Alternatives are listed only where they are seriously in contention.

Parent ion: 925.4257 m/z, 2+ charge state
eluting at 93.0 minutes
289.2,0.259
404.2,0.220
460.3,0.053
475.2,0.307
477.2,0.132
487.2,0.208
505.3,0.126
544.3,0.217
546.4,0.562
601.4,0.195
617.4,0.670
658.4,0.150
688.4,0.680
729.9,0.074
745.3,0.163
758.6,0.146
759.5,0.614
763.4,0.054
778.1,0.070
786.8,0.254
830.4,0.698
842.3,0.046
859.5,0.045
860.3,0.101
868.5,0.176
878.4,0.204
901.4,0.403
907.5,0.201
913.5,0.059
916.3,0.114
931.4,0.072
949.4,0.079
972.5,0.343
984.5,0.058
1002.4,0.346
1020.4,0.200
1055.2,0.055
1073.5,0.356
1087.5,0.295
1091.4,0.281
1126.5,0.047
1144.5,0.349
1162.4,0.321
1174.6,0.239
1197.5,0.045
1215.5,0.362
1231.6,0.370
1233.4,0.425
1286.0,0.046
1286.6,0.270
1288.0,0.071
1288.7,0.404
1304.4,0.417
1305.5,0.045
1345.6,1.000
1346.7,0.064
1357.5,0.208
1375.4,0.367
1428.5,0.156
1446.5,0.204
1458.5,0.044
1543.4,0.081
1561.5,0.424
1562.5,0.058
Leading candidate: GGYGGLGGGSDAAAAAAAADGGR
How sure: 50%
Also possible: GGYGGIGGGSDAAAAAAAADGGR (50%)
The sequence fits with Ile and with Leu.
Precursor neutral mass: 1848.837 Da
Fragment annotation for the first candidate:
| m/z | ion |
|---|---|
| 289.2 | y3 |
| 404.2 | y4 |
| 475.2 | y5 |
| 546.4 | y6 |
| 617.4 | y7 |
| 688.4 | y8 |
| 759.5 | y9 |
| 830.4 | y10 |
| 901.4 | y11 |
| 972.5 | y12 |
| 1087.5 | y13 |
| 1174.6 | y14 |
| 1231.6 | y15 |
| 1288.7 | y16 |
| 1345.6 | y17 |
| 729.9 | y18²⁺ |
| 758.6 | y19²⁺ |
| 786.8 | y20²⁺ |
| 868.5 | y21²⁺ |
| 505.3 | b6 |
| 763.4 | b10 |
| 878.4 | b11 |
| 949.4 | b12 |
| 1020.4 | b13 |
| 1091.4 | b14 |
| 1162.4 | b15 |
| 1233.4 | b16 |
| 1304.4 | b17 |
| 1375.4 | b18 |
| 1446.5 | b19 |
| 1561.5 | b20 |
| 859.5 | y21-H2O²⁺ |
| 487.2 | b6-H2O |
| 601.4 | b8-H2O |
| 658.4 | b9-H2O |
| 745.3 | b10-H2O |
| 860.3 | b11-H2O |
| 931.4 | b12-H2O |
| 1002.4 | b13-H2O |
| 1073.5 | b14-H2O |
| 1144.5 | b15-H2O |
| 1215.5 | b16-H2O |
| 1286.6 | b17-H2O |
| 1357.5 | b18-H2O |
| 1428.5 | b19-H2O |
| 477.2 | a6 |
| 544.3 | b7-H2O or y13²⁺ |
| 916.3 | precursor-H2O²⁺ |
| 1305.5 | b17 isotope |
| 1346.7 | y17 isotope |
| 1562.5 | b20 isotope |

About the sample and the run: The sample is from Trichonephila clavipes. Sample details: material: dragline silk. Proteolysis was carried out with trypsin. MS instrument: LTQ Orbitrap. MS2 resolution: low (0.5 m/z tolerance).